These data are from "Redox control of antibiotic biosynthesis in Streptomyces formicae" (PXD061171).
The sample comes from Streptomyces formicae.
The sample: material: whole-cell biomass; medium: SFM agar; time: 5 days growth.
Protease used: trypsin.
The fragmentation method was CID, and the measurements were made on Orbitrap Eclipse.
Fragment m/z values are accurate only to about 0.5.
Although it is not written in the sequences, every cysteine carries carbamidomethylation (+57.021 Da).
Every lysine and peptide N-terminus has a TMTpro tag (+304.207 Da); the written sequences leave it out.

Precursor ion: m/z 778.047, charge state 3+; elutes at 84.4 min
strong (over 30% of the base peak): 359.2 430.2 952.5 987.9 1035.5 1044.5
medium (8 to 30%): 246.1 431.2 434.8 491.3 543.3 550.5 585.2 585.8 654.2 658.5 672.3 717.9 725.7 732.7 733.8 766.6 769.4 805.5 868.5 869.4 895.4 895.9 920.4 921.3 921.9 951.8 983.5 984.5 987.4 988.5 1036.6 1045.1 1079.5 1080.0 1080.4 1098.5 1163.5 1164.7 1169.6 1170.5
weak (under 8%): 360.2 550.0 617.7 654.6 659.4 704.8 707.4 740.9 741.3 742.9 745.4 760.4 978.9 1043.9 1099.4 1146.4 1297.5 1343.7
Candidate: SVYDVDDAQDDFDLALAR (99%)
Elemental formula: C95[13C]7H155N23[15N]2O37
Calculated mass: 2331.1191 Da
Backbone bonds with an ion: 15 of 17
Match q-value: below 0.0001
Taxon: Streptomyces formicae
Order not fixed by the main ion series: S1-V2, F12-D13
Annotation:
y2: 246.1
y3: 359.2
y4: 430.2
y5: 543.3
y7: 805.5
y8: 920.4
y9: 1035.5
y10: 1163.5
y11 2+: 617.7
y13 2+: 732.7
y16 2+: 921.9
b2: 491.3
b3: 654.2
b4: 769.4
b5: 868.5
b5 2+: 434.8
b6: 983.5
b7: 1098.5
b8: 1169.6
b9: 1297.5
b13 2+: 895.4
b14 2+: 951.8
b15 2+: 987.9
b16 2+: 1044.5
b17 2+: 1080.0
y10-NH3: 1146.4
a4: 741.3
y3 M+1: 360.2
y4 M+1: 431.2
b5 M+1: 869.4
y9 M+1: 1036.6
b7 M+1: 1099.4
y10 M+1: 1164.7
b8 M+1: 1170.5